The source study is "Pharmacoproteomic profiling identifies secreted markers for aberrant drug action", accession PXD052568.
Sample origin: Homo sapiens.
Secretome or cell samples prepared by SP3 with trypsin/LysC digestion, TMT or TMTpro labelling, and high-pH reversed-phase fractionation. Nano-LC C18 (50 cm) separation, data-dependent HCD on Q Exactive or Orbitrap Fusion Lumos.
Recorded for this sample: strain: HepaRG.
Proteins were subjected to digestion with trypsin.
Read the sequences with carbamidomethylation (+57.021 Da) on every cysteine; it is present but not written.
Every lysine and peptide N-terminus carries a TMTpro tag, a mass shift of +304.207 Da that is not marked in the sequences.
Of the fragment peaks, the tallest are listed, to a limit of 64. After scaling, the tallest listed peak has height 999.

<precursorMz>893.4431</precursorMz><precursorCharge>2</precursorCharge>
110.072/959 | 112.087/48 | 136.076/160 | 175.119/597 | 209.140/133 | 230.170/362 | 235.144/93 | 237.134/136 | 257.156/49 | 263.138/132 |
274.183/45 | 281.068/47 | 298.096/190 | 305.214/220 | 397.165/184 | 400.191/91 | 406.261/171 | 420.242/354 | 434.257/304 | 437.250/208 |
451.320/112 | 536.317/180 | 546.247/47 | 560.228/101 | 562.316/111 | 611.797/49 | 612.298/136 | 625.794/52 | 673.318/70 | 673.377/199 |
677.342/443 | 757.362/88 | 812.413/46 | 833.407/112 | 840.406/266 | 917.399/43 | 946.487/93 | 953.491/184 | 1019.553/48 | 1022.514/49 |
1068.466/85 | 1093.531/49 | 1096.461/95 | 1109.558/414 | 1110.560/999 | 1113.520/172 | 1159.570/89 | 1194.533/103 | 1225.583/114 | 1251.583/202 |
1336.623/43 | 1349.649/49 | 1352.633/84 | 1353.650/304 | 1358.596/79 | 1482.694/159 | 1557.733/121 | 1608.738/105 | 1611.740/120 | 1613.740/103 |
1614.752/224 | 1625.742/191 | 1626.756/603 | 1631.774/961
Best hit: EQDYLCHVYVR, probability 90%
Formula: C73[13C]7H121N19[15N]2O23S; Calculated monoisotopic mass: 1784.8840 Da; Mass error: -6.9 ppm; Explained intensity: 43%; Bonds covered: 9 of 10; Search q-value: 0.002; Taxon: Homo sapiens; Observed mass: 1784.872 Da; Order taken from the database: Y9-V10
Peak labels:
110.072/959 = Imm-H | 112.087/48 = Imm-R-NH3 | 136.076/160 = Imm-Y | 175.119/597 = y1 | 209.140/133 = unknown | 230.170/362 = unknown | 235.144/93 = unknown | 237.134/136 = unknown | 257.156/49 = unknown | 263.138/132 = unknown |
274.183/45 = unknown | 281.068/47 = unknown | 298.096/190 = unknown | 305.214/220 = tag ion | 397.165/184 = int CHV | 400.191/91 = unknown | 406.261/171 = a1 | 420.242/354 = unknown | 434.257/304 = b1 | 437.250/208 = y3 |
451.320/112 = unknown | 536.317/180 = y4 | 546.247/47 = unknown | 560.228/101 = int CHVY | 562.316/111 = b2 | 611.797/49 = unknown | 612.298/136 = unknown | 625.794/52 = b7 2+ | 673.318/70 = unknown | 673.377/199 = y5 |
677.342/443 = b3 | 757.362/88 = unknown | 812.413/46 = a4 | 833.407/112 = y6 | 840.406/266 = b4 | 917.399/43 = unknown | 946.487/93 = y7 | 953.491/184 = b5 | 1019.553/48 = unknown | 1022.514/49 = unknown |
1068.466/85 = unknown | 1093.531/49 = unknown | 1096.461/95 = unknown | 1109.558/414 = y8 | 1110.560/999 = unknown | 1113.520/172 = b6 | 1159.570/89 = unknown | 1194.533/103 = unknown | 1225.583/114 = unknown | 1251.583/202 = unknown |
1336.623/43 = unknown | 1349.649/49 = b8 | 1352.633/84 = y10 | 1353.650/304 = unknown | 1358.596/79 = unknown | 1482.694/159 = unknown | 1557.733/121 = unknown | 1608.738/105 = unknown | 1611.740/120 = unknown | 1613.740/103 = unknown |
1614.752/224 = unknown | 1625.742/191 = unknown | 1626.756/603 = unknown | 1631.774/961 = unknown